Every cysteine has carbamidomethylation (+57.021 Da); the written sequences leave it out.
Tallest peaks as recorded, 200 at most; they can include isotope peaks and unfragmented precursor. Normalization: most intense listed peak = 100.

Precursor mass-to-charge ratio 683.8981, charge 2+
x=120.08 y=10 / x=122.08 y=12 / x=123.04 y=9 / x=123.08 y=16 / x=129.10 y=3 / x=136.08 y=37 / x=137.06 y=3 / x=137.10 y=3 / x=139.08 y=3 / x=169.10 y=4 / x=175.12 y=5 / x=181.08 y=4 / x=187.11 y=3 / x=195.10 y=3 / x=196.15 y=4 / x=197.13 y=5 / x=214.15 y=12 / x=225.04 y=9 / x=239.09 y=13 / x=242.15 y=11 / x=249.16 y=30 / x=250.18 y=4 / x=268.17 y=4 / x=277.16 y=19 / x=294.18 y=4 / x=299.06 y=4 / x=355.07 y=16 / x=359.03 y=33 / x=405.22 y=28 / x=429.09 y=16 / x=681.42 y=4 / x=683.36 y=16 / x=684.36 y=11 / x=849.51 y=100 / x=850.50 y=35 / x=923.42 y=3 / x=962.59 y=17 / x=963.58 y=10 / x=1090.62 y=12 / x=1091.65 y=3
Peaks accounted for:
* 120.08 = imm. F
* 136.08 = imm. Y
* 169.10 = int. PA
* 175.12 = y1
* 214.15 = int. LQ-CO
* 242.15 = int. LQ
* 249.16 = a2
* 268.17 = int. PAV
* 277.16 = b2
* 405.22 = b3
* 681.42 = y5
* 849.51 = y7
* 962.59 = y8
* 1090.62 = y9
Suggested sequence: YLQIPAVFFLR, confident
Elemental formula: C69H103N15O14; Mass error: +0.6 ppm; Matched intensity: 54%; Bond coverage: 5 of 10; From protein: UDP-glucuronosyltransferase 1-2 (Ugt1a2, P20720); Organism: Rattus norvegicus

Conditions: Sample: Rattus norvegicus. Experimental condition: material: neonatal cardiomyocyte and sympathetic neuron co-culture cells; treatment: co-culture with sympathetic stellate neurons. Enzymatic digestion was performed using trypsin. Measured on Q Exactive.